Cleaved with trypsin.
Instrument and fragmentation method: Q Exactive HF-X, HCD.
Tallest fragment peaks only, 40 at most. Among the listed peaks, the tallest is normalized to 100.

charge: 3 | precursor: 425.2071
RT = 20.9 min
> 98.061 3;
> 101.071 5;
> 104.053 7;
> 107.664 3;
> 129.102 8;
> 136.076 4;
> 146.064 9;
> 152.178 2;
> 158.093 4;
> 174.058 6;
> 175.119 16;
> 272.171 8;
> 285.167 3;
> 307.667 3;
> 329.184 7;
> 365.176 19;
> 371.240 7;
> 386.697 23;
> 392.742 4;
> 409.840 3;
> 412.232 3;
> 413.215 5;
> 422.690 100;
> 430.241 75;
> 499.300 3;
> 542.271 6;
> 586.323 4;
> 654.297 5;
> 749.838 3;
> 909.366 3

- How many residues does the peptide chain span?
  Its length is 10 residues.

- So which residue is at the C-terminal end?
  Arginine (R)

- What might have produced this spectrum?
  1. (ac)-MQRRDDPASR (prob. 98%)

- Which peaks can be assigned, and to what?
  422.690 b6++
430.241 y4
365.176 b5++
175.119 y1
146.064 a1
104.053 M immonium
542.271 y9-NH3++
174.058 b1
413.215 y4-NH3
101.071 Q immonium
158.093 y1-NH3
285.167 int(QR)
307.667 b4++
412.232 y4-H2O

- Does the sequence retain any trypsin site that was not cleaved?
  The sequence shows 2: after R3 and R4.

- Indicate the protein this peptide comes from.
  KH domain-containing, RNA-binding, signal transduction-associated protein 1 (Khdrbs1, Q60749), residues 1 to 10.